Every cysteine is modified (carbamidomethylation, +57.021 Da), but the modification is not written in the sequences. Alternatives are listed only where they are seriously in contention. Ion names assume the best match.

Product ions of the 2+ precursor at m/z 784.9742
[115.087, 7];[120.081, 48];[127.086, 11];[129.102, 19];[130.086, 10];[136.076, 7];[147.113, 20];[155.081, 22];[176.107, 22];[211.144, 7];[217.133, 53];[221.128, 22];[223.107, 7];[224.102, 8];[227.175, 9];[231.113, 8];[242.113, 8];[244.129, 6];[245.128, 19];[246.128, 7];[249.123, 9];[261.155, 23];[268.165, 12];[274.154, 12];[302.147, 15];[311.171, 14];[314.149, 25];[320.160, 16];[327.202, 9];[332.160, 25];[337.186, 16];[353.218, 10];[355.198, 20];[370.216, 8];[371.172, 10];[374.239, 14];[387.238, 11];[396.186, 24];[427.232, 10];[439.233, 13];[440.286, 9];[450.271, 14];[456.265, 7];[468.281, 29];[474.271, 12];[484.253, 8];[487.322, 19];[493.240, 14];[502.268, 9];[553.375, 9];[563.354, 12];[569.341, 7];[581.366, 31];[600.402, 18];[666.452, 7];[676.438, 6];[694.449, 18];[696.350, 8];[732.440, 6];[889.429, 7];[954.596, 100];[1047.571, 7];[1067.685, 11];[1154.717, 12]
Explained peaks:
147.113,y1 +K
261.155,y2 +N
374.239,y3 +L
487.322,y4 +L
600.402,y5 +L
954.596,y9
1067.685,y10 +L
1154.717,y11 +S
268.165,b3 +LGP
502.268,b5 +FS
129.102,y1-H2O
130.086,y1-NH3
244.129,y2-NH3
569.341,y11-NH3²⁺
484.253,b5-H2O
474.271,a5
224.102,PGS-H2O internal
242.113,PGS internal
302.147,GPF internal
314.149,PFS-H2O internal
332.160,PFS internal
355.198,SLPG internal
468.281,PGSIL internal
581.366,PGSILL internal
120.081,imm(F)
First choice: LGPFSLPGSILLLNK
Estimated confidence: confident
Modified residues: none
Formula: C75H125N17O19
Precursor mass error: +0.1 ppm
Intensity explained: 51%
Precursor neutral mass: 1567.934 Da

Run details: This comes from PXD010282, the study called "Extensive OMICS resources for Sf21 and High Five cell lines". The study covers Spodoptera frugiperda and Trichoplusia ni. Sample conditions: strain: Sf21; material: cells; extract: tryptic peptides, high pH reversed-phase prefractionated; method: MaxQuant Andromeda peak list, HCD FTMS. The digesting enzyme was trypsin. Multiply charged fragments may be listed at their singly charged m/z, since the data were charge-deconvoluted.